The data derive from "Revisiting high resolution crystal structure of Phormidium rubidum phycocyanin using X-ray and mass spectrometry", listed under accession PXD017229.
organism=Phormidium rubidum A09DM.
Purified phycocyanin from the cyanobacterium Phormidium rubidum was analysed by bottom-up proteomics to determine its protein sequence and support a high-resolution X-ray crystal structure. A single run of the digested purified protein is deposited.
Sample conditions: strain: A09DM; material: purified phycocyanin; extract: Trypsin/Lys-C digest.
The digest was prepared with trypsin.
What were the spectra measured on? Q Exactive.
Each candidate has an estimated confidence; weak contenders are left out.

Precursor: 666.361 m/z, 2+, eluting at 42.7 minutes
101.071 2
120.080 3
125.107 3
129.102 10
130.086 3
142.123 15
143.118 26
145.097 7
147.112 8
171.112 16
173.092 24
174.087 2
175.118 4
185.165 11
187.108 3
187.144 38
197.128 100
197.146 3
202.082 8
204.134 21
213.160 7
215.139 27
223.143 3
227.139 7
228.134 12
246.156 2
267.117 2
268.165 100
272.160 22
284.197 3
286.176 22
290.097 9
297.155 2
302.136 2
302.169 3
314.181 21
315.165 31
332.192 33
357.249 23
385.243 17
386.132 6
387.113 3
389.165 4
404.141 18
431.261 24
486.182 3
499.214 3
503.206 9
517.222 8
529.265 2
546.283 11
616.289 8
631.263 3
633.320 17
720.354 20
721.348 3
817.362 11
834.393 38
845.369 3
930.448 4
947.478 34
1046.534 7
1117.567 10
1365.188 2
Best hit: ITAVINSSDVQGK
Certainty: almost certain
Other possibilities: n/a
Calculated mass: 1330.7092 Da
Bonds covered: 11 of 12
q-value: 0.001
Ion assignments:
- 101.071: imm(Q)
- 129.102: y(1)-H2O
- 130.086: y(1)-NH3
- 143.118: int(AV-CO)
- 145.097: int(TA-CO)
- 147.112: y(1)
- 171.112: int(AV)
- 173.092: int(TA)
- 174.087: int(NS-CO)
- 185.165: int(VI-CO)
- 187.108: y(2)-NH3
- 187.144: a(2)
- 197.128: b(2)-H2O
- 202.082: int(NS)
- 204.134: y(2)
- 213.160: int(VI)
- 215.139: b(2)
- 228.134: int(IN)
- 268.165: b(3)-H2O
- 272.160: int(TAV)
- 284.197: int(AVI)
- 286.176: b(3)
- 290.097: int(SSD)
- 302.136: int(SDV)
- 314.181: y(3)-H2O
- 315.165: y(3)-NH3
- 332.192: y(3)
- 357.249: a(4)
- 385.243: b(4)
- 389.165: int(SSDV)
- 404.141: int(NSSD)
- 431.261: y(4)
- 529.265: y(5)-NH3
- 546.283: y(5)
- 616.289: y(6)-NH3
- 633.320: y(6)
- 720.354: y(7)
- 817.362: y(8)-NH3
- 834.393: y(8)
- 930.448: y(9)-NH3
- 947.478: y(9)